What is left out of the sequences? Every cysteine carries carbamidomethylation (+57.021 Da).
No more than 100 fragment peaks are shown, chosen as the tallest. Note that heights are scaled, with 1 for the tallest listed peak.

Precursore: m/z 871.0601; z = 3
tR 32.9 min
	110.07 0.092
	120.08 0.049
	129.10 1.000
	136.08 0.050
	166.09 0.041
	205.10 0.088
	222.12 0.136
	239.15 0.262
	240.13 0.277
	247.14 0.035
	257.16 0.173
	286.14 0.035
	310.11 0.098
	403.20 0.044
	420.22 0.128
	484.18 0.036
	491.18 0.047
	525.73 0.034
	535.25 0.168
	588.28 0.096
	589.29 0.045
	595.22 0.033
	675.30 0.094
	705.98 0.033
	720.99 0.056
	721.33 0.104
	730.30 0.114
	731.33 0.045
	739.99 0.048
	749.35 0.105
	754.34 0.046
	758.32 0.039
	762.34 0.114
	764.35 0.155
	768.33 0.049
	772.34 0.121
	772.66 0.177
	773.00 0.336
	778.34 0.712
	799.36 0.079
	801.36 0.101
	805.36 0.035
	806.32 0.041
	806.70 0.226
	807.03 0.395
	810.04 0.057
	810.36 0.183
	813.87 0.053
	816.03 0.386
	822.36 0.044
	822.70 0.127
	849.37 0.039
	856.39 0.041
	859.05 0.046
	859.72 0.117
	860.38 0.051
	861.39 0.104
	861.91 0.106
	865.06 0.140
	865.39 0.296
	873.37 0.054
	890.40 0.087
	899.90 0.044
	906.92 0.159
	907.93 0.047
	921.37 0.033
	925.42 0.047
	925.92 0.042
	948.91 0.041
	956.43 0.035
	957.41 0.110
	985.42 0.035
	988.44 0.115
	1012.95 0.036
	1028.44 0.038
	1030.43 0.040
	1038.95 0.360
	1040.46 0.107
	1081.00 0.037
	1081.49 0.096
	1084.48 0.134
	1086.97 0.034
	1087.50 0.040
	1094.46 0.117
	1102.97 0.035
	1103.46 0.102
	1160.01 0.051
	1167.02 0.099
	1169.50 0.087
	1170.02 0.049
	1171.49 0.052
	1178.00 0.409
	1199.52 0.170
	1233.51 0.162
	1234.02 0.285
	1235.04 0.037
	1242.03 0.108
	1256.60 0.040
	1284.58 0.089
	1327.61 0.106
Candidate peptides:
#1 KQYDTYGEEGLKDGHQSSHGDIF 99%
Chemical formula: C113H163N31O41
Bond coverage: 20 of 22
Source protein: DnaJ homolog subfamily B member 11 (DNAJB11, Q9UBS4)
Protein positions: 84-106
Neutral mass: 2610.158 Da
Labelled peaks:
  166.09 y1
  588.28 y5
  675.30 y6
  762.34 y7
  890.40 y8
  1084.48 y10
  1199.52 y11
  1327.61 y12
  749.35 y14^2+
  813.87 y15^2+
  906.92 y17^2+
  988.44 y18^2+
  1178.00 y21^2+
  1242.03 y22^2+
  257.16 b2
  420.22 b3
  535.25 b4
  799.36 b6
  856.39 b7
  985.42 b8
  1171.49 b10
  1284.58 b11
  764.35 b13^2+
  861.39 b15^2+
  925.42 b16^2+
  1081.00 b19^2+
  1167.02 b21^2+
  873.37 y8-NH3
  805.36 y15-NH3^2+
  1169.50 y21-NH3^2+
  1233.51 y22-NH3^2+
  239.15 b2-H2O
  240.13 b2-NH3
  120.08 b2-H2O^2+
  403.20 b3-NH3
  865.06 precursor-H2O^3+
  865.39 precursor-NH3^3+
  286.14 internal GDI
  310.11 internal DGH
  110.07 imm. H
  136.08 imm. Y
  1234.02 y22-NH3^2+ M+1

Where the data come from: Biological source: Homo sapiens. Fragmentation | HCD.